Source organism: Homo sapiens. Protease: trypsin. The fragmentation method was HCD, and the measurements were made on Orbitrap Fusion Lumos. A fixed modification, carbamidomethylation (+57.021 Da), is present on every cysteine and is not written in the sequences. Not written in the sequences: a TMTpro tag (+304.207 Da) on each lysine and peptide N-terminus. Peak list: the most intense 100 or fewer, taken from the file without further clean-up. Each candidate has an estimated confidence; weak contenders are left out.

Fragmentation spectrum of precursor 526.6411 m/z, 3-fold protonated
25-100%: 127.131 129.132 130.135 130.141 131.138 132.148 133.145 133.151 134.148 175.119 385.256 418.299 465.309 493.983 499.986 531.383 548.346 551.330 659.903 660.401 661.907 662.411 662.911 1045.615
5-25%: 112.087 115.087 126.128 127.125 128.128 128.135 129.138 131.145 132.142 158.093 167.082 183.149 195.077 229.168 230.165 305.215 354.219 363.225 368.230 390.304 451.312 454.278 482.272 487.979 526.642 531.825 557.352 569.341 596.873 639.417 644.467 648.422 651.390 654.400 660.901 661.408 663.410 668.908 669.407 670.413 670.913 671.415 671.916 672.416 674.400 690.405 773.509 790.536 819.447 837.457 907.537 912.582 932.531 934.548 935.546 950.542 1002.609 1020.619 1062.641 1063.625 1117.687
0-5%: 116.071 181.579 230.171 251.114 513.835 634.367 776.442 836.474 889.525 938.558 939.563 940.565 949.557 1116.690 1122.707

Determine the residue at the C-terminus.
Arginine (R).

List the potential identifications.
LLLERPS(ph)PIR, very strong

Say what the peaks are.
prec-H3PO4^3+ 493.983, y1 175.119, y3 385.256, y5-H3PO4 551.330, reporter 133.151, b2 531.383, b7-H3PO4^2+ 548.346, reporter 133.145, reporter 134.148, b1 418.299, reporter 131.138, reporter 132.148, reporter 130.141, reporter 129.132, reporter 127.131, b5^2+ 465.309, reporter 130.135, reporter 128.135, reporter 128.128, b3 644.467, reporter 129.138, reporter 126.128, reporter 131.145, reporter 132.142, reporter 127.125, y6-H3PO4^2+ 354.219, prec^3+ 526.642, b4 773.509, y3-NH3 368.230, y1-NH3 158.093, cleaved tag 305.215, a1 390.304, immonium R-NH3 112.087, y4-H3PO4 454.278, b8-H3PO4^2+ 596.873, y9-H3PO4 1062.641, y9-H3PO4^2+ 531.825, b5-NH3 912.582, y8-H3PO4 949.557, b6^2+ 513.835, y7-H3PO4 836.474